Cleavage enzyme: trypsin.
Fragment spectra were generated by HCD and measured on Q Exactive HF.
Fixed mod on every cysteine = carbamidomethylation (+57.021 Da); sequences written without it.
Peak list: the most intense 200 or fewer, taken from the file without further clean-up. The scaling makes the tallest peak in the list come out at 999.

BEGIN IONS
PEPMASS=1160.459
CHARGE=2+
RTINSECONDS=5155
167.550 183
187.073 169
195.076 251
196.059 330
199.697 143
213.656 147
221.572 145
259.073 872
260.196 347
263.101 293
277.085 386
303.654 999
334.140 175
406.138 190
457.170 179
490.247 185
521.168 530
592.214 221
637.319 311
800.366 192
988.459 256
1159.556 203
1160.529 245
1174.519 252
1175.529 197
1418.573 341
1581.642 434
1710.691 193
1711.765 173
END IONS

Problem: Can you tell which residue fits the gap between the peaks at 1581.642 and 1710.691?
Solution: Between the peaks lies a gap of 129.049, matching glutamate (E), for which the residue mass is 129.043.

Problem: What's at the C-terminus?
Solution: That is lysine (K).

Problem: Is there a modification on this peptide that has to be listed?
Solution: Yes, specifically oxidation on M2.

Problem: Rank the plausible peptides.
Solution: EM[Oxidation]FDAEYDEGESTYFDDLK
Conf.: very high

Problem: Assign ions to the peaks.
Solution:
- y2, 260.20
- y4, 490.25
- y5, 637.32
- y6, 800.37
- y8, 988.46
- y10, 1174.52
- y12, 1418.57
- y13, 1581.64
- y14, 1710.69
- b2, 277.09
- b2-H2O, 259.07
- b3-H2O, 406.14
- b4-H2O, 521.17
- FD internal, 263.10
- FDA internal, 334.14
- y10+i, 1175.53

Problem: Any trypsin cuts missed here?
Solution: Missed cleavages: none.

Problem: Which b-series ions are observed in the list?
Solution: b2.

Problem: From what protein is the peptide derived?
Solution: Ribosome biogenesis protein BMS1 homolog (BMS1, Q14692, Homo sapiens), residues 834 to 852.